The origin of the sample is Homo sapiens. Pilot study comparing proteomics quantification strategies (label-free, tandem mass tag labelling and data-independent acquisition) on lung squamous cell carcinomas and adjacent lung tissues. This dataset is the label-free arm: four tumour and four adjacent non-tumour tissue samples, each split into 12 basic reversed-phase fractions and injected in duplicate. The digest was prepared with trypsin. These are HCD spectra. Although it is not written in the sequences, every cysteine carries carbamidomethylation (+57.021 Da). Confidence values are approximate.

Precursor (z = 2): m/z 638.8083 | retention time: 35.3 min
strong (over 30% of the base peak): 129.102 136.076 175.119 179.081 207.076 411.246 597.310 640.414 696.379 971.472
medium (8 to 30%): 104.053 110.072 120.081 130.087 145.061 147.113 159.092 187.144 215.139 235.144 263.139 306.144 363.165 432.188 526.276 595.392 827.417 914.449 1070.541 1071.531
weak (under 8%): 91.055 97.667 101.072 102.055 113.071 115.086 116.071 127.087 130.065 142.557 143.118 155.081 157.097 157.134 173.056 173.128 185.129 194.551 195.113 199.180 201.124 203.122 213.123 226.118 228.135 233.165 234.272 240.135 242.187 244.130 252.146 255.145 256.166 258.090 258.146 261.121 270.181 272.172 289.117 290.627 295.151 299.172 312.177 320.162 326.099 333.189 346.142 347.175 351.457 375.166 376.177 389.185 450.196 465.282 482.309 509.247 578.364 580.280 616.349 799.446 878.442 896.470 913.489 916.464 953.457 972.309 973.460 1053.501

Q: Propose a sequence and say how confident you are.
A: [Carbamyl]-YVGSMVADVHR (0.99)

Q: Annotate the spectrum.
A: imm(M) 104.053 | imm(H) 110.072 | int. VG-28 129.102 | imm(Y) 136.076 | int. GS 145.061 | int. VG 157.097 | y1 175.119 | a1 179.081 | b1 207.076 | int. VGS-18 226.118 | int. VGS 244.130 | y2-17 295.151 | b2 306.144 | y2 312.177 | b3 363.165 | int. VGSM 375.166 | int. SMVA 389.185 | y3 411.246 | b4-18 432.188 | b4 450.196 | y4-17 509.247 | y4 526.276 | y5-17 580.280 | y5 597.310 | y6 696.379 | y7 827.417 | y8 914.449 | y9-18 953.457 | y9 971.472 | y10 1070.541

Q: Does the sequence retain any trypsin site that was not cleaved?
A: No site was missed.